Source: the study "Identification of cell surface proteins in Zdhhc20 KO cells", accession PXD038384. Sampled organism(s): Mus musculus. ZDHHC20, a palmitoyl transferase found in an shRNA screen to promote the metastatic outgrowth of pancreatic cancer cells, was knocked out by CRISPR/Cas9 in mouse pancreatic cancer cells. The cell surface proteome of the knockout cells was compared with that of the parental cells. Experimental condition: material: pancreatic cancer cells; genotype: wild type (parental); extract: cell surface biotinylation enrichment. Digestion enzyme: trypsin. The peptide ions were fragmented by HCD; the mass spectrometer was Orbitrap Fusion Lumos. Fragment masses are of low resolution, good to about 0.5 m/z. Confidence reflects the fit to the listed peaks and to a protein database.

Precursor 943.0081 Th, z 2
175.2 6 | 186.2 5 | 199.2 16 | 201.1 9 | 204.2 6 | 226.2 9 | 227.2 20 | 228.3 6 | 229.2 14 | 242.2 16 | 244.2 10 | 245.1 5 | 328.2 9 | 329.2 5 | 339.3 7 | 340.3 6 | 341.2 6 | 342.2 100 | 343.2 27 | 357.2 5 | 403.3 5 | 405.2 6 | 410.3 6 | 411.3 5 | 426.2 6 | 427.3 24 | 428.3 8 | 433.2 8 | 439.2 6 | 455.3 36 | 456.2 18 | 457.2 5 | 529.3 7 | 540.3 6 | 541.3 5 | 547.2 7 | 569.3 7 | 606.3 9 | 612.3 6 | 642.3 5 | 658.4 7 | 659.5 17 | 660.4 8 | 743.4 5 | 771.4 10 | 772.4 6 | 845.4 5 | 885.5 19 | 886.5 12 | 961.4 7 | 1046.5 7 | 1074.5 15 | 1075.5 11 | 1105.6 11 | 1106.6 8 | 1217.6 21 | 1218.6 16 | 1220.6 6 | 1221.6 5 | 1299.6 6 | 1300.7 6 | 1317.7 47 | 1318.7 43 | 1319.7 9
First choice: IIDLIPDGYPQISCLPK (high, 99%)
Chemical formula: C87H141N19O25S; Precursor error: -2.7 ppm; Cleavages seen: 11 of 16; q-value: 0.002; Residues whose order the peaks leave open: G8-Y9, P10-Q11, S13-C14, P16-K17
Peak identities: 244.2: y2 | 357.2: y3 | 547.2: y5 | 660.4: y6 | 885.5: y8 | 1105.6: y10 | 1220.6: y11 | 1317.7: y12 | 659.5: y12++ | 227.2: b2 | 342.2: b3 | 455.3: b4 | 226.2: y2-H2O | 339.3: y3-H2O | 529.3: y5-H2O | 642.3: y6-H2O | 771.4: y7-NH3 | 1299.6: y12-H2O | 1300.7: y12-NH3 | 199.2: a2 | 427.3: a4 | 1106.6: y10 M+1 | 1221.6: y11 M+1 | 1318.7: y12 M+1